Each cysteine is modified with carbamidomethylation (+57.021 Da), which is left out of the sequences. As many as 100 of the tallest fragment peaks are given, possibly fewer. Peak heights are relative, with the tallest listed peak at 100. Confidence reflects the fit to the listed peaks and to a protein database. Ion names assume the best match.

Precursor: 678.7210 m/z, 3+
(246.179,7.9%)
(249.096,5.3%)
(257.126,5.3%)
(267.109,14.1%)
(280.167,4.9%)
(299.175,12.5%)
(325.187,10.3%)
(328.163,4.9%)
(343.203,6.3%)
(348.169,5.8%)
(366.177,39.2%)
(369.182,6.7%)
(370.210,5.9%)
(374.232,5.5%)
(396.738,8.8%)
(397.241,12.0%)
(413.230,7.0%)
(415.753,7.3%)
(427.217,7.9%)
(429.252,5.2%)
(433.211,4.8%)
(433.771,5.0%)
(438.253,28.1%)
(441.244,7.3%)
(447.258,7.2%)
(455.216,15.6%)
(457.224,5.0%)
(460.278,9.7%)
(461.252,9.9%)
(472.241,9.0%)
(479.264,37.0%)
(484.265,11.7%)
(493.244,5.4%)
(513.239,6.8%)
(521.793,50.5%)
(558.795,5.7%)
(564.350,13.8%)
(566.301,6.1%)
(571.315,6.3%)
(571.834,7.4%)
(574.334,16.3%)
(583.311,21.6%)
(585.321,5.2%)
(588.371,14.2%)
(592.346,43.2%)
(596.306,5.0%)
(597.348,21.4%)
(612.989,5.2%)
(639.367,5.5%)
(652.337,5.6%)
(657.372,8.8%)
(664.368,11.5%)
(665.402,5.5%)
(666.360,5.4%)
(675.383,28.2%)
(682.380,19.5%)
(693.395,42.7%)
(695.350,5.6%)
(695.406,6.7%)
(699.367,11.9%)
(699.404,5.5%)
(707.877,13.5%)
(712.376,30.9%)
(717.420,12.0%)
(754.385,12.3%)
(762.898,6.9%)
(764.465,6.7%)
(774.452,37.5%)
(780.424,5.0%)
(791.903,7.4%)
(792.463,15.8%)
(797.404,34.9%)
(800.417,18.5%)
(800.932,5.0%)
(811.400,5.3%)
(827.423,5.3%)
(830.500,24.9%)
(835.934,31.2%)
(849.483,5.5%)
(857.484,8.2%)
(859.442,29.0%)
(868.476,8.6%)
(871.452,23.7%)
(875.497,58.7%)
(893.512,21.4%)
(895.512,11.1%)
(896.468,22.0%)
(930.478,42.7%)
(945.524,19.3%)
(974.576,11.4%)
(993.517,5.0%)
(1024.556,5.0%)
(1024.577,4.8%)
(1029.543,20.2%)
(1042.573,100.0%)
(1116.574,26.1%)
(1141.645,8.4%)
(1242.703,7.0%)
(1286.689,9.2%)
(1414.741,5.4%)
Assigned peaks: 1042.573 [y9], 875.497 [b8-H2O], 521.793 [y9++], 592.346 [b5], 693.395 [b6], 366.177 [b3], 774.452 [b7-H2O], 479.264 [b4], 675.383 [b6-H2O], 438.253 [b8-H2O++], 830.500 [y7], 583.311 [int(PDLEK)], 893.512 [b8], 682.380 [int(PDLEKV)], 945.524 [y8], 574.334 [b5-H2O], 792.463 [b7], 455.216 [int(PDLE)], 588.371 [y5], 267.109 [b2], 564.350 [a5], 717.420 [y6], 974.576 [b9-H2O], 461.252 [b4-H2O], 460.278 [y4], 472.241 [int(EKVD)], 396.738 [b7++], 1141.645 [y10], 246.179 [y2], 415.753 [y7++], 447.258 [b8++], 1242.703 [y11], 764.465 [a7], 343.203 [y3-H2O], 348.169 [b3-H2O], 699.404 [y6-H2O], 665.402 [a6], 249.096 [b2-H2O], 1024.577 [y9-H2O]
Best hit: EHVLLTVTVPDLEKVDVK (secure, 99%)
Mods: none; Formula: C92H156N22O29; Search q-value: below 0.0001; Order not shown by the fragments: E1-H2, V15-D16, V17-K18

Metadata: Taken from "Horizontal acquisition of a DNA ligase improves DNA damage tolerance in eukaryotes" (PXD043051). Organism of origin: Adineta vaga. The sample: material: whole animal soluble protein extract. Protein cleavage by trypsin. Spectra from timsTOF Pro.